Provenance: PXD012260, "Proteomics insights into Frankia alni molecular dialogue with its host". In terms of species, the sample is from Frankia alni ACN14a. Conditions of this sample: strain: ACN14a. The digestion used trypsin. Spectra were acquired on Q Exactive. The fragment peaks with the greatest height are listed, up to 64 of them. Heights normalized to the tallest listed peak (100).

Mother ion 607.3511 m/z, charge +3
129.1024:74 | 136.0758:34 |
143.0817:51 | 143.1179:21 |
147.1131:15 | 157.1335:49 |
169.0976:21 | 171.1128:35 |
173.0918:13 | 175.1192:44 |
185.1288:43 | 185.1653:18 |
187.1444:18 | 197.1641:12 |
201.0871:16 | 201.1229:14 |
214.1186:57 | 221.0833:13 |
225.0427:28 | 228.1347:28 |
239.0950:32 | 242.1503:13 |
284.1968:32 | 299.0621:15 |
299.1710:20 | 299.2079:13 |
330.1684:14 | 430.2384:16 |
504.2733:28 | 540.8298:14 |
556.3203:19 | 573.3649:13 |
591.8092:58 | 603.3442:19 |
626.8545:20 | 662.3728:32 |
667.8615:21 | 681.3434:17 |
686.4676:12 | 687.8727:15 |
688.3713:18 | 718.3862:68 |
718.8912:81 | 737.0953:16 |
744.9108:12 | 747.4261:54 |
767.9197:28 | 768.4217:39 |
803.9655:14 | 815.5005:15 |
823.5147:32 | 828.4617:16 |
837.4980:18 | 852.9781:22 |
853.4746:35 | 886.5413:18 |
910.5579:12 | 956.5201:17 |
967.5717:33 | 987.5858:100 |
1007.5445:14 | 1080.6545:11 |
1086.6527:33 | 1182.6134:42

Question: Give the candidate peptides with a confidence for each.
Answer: AAAIGLAGDLGSPQRPVVK [0.99]

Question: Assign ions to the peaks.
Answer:
ion	m/z
y1-H2O	129.10
b2	143.08
y1	147.11
b3	214.12
int AIG	242.15
int IGL	284.20
int GLAG	299.17
y10²⁺	540.83
y12²⁺	626.85
y13²⁺	662.37
y15²⁺	747.43
y16²⁺	803.97
y7	823.51
b18-H2O²⁺	828.46
b10	853.47
y9	967.57
y10	1080.65
Probable co-eluting peptide: KVTAELLTLAR (2+, m/z 607.88): y1 175.12, y7 815.50, y8 886.54, y9 987.59, y10 1086.65